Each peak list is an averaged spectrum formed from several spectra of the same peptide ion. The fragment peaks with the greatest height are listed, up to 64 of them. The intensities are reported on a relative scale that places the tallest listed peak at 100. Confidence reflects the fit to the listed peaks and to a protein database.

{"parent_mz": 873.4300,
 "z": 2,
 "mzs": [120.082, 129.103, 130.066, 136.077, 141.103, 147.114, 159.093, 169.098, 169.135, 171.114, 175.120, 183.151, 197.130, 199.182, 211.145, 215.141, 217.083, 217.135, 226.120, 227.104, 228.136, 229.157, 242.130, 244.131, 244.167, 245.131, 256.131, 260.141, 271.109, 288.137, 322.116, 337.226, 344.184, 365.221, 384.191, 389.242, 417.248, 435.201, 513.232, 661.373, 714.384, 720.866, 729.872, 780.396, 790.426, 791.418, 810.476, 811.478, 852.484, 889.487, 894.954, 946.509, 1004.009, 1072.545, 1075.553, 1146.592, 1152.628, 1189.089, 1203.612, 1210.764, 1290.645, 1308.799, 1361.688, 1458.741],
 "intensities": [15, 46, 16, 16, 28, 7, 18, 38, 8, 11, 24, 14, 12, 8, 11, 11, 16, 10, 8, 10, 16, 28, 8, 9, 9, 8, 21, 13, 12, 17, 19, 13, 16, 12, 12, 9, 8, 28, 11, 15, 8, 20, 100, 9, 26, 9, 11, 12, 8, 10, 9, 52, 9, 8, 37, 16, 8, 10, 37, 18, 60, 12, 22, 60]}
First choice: WTPASGAEGVEMLLER
Posterior probability: 0.99
PTMs: none | Theoretical neutral mass: 1744.8454 Da | Cleavages seen: 13 of 15 | From protein: HTH-type transcriptional regulator AscG (ascG, P24242) | Protein positions: 222-237 | Organism: Escherichia coli | Residues whose order the peaks leave open: M12-L13, L14-E15
What each peak is: {"y14²⁺": 729.872, "y12": 1290.645, "y14": 1458.741, "y8": 946.509, "int PA": 169.098, "y9": 1075.553, "y11": 1203.612, "int PA-CO": 141.103, "y6": 790.426, "y1": 175.120, "y13": 1361.688, "int PAS": 256.131, "y14-H2O²⁺": 720.866, "immonium W": 159.093, "b2": 288.137, "y10": 1146.592, "y5": 661.373, "a2": 260.141, "int PASGA": 384.191, "int PASGAE": 513.232, "y7": 889.487, "int ML-CO": 217.135, "y15²⁺": 780.396, "y6 iso1": 791.418, "y3": 417.248, "int ML": 245.131}

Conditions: Biological source: Escherichia coli. Fragment ions were generated by HCD.